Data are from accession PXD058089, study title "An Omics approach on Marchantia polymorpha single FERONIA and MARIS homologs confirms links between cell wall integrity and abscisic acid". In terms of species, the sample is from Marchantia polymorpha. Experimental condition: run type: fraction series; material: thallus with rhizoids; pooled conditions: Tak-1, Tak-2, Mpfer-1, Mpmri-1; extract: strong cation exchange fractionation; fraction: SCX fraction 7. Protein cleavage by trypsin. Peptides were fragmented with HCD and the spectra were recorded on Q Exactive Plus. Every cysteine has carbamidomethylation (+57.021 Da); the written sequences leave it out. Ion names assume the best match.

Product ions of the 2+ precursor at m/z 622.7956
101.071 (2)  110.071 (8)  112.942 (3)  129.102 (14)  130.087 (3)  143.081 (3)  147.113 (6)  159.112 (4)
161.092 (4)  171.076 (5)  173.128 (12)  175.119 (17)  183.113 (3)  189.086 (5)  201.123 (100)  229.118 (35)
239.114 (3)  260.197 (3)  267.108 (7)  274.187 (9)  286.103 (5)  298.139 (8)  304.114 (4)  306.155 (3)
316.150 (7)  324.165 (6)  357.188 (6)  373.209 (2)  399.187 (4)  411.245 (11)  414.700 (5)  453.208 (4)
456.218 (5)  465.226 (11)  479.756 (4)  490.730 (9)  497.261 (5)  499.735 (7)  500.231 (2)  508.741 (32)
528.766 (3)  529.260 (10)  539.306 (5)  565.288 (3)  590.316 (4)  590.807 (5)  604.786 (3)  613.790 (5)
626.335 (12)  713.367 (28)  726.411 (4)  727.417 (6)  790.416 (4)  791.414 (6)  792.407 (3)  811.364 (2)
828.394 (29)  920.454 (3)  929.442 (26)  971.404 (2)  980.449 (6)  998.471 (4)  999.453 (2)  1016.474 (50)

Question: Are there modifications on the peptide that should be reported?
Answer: No modifications to list.

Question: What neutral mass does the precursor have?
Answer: Take the m/z, subtract 1.00728, multiply what remains by 2, and you get 1243.577 Da.

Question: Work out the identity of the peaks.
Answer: {"101.071": "Q immonium", "110.071": "H immonium", "161.092": "int ST-CO", "171.076": "int ST-H2O", "175.119": "y(1)", "189.086": "int ST", "201.123": "a(2)", "229.118": "b(2)", "274.187": "y(2)", "286.103": "int STD-H2O", "298.139": "b(3)-H2O", "304.114": "int STD", "316.150": "b(3)", "357.188": "y(6)++", "399.187": "b(4)-H2O", "411.245": "y(3)", "414.700": "y(7)++", "456.218": "y(8)-H2O++", "465.226": "y(8)++", "499.735": "y(9)-H2O++", "500.231": "y(9)-NH3++", "508.741": "y(9)++", "539.306": "y(4)", "565.288": "y(10)++", "613.790": "parent-H2O++", "626.335": "y(5)", "713.367": "y(6)", "811.364": "y(7)-NH3", "828.394": "y(7)", "929.442": "y(8)", "971.404": "b(9)", "998.471": "y(9)-H2O", "999.453": "y(9)-NH3", "1016.474": "y(9)"}

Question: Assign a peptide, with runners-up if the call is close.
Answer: {"DLSTDSSQHVR": "very high"}

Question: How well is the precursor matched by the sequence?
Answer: With a calculated m/z of 622.7969, the error comes to -2.1 ppm.

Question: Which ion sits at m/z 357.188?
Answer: m/z 357.188 is assigned as y(6)++, that is, the last 6 residues (SSQHVR), charge 2+.

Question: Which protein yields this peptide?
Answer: Phosphatase PP2A regulatory subunit A/Splicing factor 3B subunit 1-like HEAT repeat domain-containing protein (AXG93_4019s1070, A0A176WKD2), residues 423 to 433 (not unique: other genes encoding it, 1).

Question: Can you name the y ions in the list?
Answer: y1, y2, y3, y4, y5, y6, y7, y8, y9 and y10.